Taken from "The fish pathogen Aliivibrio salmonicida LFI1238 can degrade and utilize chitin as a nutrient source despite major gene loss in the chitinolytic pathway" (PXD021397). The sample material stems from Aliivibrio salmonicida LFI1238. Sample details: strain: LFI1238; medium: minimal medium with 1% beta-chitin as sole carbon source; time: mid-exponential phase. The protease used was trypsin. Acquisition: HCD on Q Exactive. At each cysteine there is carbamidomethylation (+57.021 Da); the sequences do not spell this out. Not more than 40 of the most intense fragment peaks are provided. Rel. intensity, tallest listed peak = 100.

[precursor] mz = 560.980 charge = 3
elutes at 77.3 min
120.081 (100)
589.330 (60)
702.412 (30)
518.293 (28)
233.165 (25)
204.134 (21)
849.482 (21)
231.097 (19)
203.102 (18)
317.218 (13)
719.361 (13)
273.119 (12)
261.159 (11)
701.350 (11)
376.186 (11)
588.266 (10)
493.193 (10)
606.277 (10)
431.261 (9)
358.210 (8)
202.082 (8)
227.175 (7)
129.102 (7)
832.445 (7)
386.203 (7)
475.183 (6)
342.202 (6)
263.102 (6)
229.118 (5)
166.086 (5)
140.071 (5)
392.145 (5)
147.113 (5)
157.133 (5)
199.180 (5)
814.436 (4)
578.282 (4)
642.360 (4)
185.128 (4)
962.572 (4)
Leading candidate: TEFDLLLFLASNLGK [0.99]
Elemental formula: C79H125N17O23 | Bonds covered: 12 of 14 | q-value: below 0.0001 | Taxon: Aliivibrio salmonicida | Precursor neutral mass: 1679.918 Da | Residues the ladder does not order: T1-E2, F3-D4
Peak annotations:
120.081 (100) [F immonium]
589.330 (60) [y6]
702.412 (30) [y7]
518.293 (28) [y5]
233.165 (25) [int LF-CO]
204.134 (21) [y2]
849.482 (21) [y8]
231.097 (19) [b2]
203.102 (18) [a2]
317.218 (13) [y3]
719.361 (13) [b6]
273.119 (12) [int ASN]
261.159 (11) [int LF]
701.350 (11) [b6-H2O]
376.186 (11) [int FDL]
588.266 (10) [b5-H2O]
493.193 (10) [b4]
606.277 (10) [b5]
431.261 (9) [y4]
358.210 (8) [none]
202.082 (8) [int SN]
227.175 (7) [int LL]
129.102 (7) [y1-H2O]
832.445 (7) [b7]
386.203 (7) [int LASN]
475.183 (6) [b4-H2O]
342.202 (6) [int DLL]
263.102 (6) [int FD]
229.118 (5) [int DL]
166.086 (5) [none]
140.071 (5) [none]
392.145 (5) [int EFD]
147.113 (5) [y1]
157.133 (5) [int LA-CO]
199.180 (5) [int LL-CO]
814.436 (4) [b7-H2O]
578.282 (4) [a5]
642.360 (4) [none]
185.128 (4) [int LA]
962.572 (4) [y9]